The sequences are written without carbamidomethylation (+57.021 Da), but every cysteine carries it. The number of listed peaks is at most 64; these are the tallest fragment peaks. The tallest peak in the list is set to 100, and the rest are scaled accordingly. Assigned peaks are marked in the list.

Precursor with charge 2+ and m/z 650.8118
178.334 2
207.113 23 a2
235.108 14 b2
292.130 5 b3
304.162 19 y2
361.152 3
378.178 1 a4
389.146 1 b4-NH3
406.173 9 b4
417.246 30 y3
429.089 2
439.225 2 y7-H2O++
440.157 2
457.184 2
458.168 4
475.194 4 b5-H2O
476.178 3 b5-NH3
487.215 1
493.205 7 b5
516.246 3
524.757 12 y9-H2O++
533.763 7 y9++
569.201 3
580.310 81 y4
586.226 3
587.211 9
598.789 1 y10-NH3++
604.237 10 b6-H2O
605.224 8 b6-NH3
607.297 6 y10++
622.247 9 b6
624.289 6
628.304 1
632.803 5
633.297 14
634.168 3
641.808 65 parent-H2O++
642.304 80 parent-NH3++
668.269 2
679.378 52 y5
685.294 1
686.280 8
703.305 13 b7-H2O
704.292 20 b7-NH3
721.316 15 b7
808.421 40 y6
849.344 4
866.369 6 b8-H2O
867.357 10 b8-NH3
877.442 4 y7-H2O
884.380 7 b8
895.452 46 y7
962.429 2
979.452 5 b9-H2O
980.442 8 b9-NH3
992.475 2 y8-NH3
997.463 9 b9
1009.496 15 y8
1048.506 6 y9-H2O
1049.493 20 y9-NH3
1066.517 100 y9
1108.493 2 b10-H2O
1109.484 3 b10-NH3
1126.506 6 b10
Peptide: SFGNSEVYIER [firm, 99%]
Monoisotopic mass: 1299.6095 Da
Precursor mass error: -0.4 ppm
Explained intensity: 91%
Backbone bonds with an ion: 10 of 10
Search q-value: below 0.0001
From protein: Pyruvate carboxylase (pycA, A0A0H3JRU9)
Location: 194-204
Protein's organism: Staphylococcus aureus
Measured neutral mass: 1299.609 Da

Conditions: Origin (species): Staphylococcus aureus. Digest: trypsin. Fragment spectra were generated by CID and measured on LTQ Orbitrap.